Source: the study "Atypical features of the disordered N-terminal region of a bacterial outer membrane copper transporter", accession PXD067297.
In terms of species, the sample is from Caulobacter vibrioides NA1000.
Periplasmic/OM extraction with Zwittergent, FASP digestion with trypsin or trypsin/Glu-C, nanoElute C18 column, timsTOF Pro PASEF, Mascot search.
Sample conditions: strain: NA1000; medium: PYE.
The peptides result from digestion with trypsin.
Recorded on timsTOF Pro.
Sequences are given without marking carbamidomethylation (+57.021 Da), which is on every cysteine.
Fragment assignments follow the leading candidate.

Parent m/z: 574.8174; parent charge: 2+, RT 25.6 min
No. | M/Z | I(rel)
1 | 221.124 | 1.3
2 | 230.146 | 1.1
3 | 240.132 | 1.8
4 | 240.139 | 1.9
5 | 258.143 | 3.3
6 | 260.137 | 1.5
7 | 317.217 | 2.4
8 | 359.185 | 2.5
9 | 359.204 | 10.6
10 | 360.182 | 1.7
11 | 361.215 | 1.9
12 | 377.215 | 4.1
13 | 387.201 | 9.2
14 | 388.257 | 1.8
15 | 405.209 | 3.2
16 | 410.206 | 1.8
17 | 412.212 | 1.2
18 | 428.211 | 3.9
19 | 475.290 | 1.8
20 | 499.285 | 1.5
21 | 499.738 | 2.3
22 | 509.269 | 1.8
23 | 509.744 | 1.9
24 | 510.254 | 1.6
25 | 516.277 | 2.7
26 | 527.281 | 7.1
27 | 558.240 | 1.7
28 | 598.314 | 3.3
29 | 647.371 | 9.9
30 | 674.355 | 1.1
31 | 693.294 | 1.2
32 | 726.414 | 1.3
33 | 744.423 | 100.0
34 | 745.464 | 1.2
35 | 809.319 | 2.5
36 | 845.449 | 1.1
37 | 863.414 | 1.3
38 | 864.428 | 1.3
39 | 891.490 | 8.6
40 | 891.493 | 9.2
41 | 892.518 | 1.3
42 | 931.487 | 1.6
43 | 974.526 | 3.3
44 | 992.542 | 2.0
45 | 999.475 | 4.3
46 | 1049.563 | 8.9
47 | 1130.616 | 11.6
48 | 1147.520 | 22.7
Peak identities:
a(3): 230.146
b(3)-H2O: 240.132
b(3): 258.143
y(3): 317.217
a(4): 377.215
b(4)-H2O: 387.201
y(4): 388.257
b(4): 405.209
internal PATSA: 428.211
y(5): 475.290
y(11)-H2O^2+: 516.277
internal PATSAV: 527.281
y(7): 647.371
b(7): 674.355
y(8)-H2O: 726.414
y(8): 744.423
y(9): 891.493
b(10): 931.487
y(10)-H2O: 974.526
y(10): 992.542
y(11): 1049.563
Sequence: VGTFPATSAVAK 99%
Molecular formula: C52H85N13O16; Mass error: -3.0 ppm; Protein: TonB-dependent outer membrane receptor (CCNA_01738, A0A0H3C848); Position in protein: 541-552; Measured neutral mass: 1147.620 Da; Peptide ends: one end was not made by the enzyme